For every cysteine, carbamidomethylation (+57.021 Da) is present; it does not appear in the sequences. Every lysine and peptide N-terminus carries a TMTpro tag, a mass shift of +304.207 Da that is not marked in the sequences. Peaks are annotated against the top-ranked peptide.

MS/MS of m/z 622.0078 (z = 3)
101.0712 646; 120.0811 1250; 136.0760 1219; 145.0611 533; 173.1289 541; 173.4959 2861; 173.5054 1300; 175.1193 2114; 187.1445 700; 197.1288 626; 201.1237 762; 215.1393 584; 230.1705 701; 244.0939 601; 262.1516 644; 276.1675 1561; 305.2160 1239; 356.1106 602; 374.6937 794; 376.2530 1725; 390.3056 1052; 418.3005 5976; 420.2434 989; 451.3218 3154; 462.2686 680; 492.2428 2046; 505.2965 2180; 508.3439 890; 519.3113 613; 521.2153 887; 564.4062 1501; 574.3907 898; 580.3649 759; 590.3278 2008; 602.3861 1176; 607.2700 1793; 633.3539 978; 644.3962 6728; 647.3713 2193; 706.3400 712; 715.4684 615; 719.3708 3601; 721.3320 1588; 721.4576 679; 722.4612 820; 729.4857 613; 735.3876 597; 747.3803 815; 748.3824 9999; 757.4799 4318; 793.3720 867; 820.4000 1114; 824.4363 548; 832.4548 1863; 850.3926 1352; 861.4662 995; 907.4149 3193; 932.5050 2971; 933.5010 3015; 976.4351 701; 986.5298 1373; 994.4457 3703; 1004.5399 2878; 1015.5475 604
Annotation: y1 175.1193, y2 276.1675, y4 492.2428, y5 607.2700, y6 706.3400, y7 793.3720, y8 850.3926, y9 907.4149, y10 994.4457, b1 418.3005, b3 644.3962, b4 757.4799, y10-H2O 976.4351, a1 390.3056, a4 729.4857, cleaved tag 305.2160
Peptide: IPELLSGGSVDSETR (0.90)
Molecular formula: C73[13C]7H135N19[15N]2O29; Calculated monoisotopic mass: 1862.9910 Da; Precursor error: +5.7 ppm; Bonds covered: 12 of 14; Measured neutral mass: 1863.002 Da; Order not shown by the fragments: P2-E3, S12-E13
Likely also present: AEQDIATLEQSISR, 3+, precursor 622.33. Ions: y2 262.1516, y4 462.2686, b2 505.2965, y5 590.3278, b3 633.3539, y6 719.3708, b4 748.3824, y7 832.4548, b5 861.4662, b6 932.5050, y8 933.5010, y9 1004.5399

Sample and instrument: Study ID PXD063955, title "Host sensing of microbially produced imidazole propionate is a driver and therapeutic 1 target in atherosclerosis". Species of origin: Mus musculus. Cells lysed in 2% SDS/TCEP buffer with protease and phosphatase inhibitors, boiled, clarified; protein digested and analysed by LC-MS/MS on an Orbitrap Fusion, likely isobaric-labelled multiplexes with peptide fractions. The protease here was trypsin. Instrument used: Orbitrap Fusion. Fragmentation used: HCD.